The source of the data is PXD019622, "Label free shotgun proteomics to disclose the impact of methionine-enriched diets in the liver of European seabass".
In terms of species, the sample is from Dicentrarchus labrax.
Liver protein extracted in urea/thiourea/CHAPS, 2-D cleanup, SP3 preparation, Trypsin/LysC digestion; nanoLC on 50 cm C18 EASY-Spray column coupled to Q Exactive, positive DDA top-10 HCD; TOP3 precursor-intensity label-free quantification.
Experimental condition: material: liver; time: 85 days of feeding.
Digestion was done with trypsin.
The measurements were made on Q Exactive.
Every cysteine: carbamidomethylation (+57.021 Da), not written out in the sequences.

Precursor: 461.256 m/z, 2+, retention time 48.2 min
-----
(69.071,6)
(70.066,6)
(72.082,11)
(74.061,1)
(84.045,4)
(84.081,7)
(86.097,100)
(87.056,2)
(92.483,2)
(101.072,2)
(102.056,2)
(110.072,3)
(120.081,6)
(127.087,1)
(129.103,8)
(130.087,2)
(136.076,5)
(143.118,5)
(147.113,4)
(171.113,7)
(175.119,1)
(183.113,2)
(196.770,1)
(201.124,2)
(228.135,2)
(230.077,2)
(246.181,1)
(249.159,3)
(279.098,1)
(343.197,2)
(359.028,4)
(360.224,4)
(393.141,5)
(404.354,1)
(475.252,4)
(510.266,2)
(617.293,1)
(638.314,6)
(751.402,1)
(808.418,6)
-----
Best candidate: IGLYDNVK 99%
Formula: C42H68N10O13
Calculated monoisotopic mass: 920.4967 Da
Share of listed intensity explained: 78%
Source protein: Dicarboxylate carrier UCP2 (ucp1, A0A8C4F8S6)
Organism: Dicentrarchus labrax
Observed mass: 920.497 Da
Interpreted peaks: {"72.082": "imm(V)", "84.081": "imm(K-NH3)", "86.097": "imm(L/I)", "87.056": "imm(N)", "129.103": "y1-H2O+", "130.087": "y1-NH3+", "136.076": "imm(Y)", "143.118": "a2+", "147.113": "y1+", "171.113": "b2+", "230.077": "int(DN)", "246.181": "y2+", "279.098": "int(YD)", "343.197": "y3-NH3+", "360.224": "y3+", "393.141": "int(YDN)", "475.252": "y4+", "638.314": "y5+", "751.402": "y6+", "808.418": "y7+"}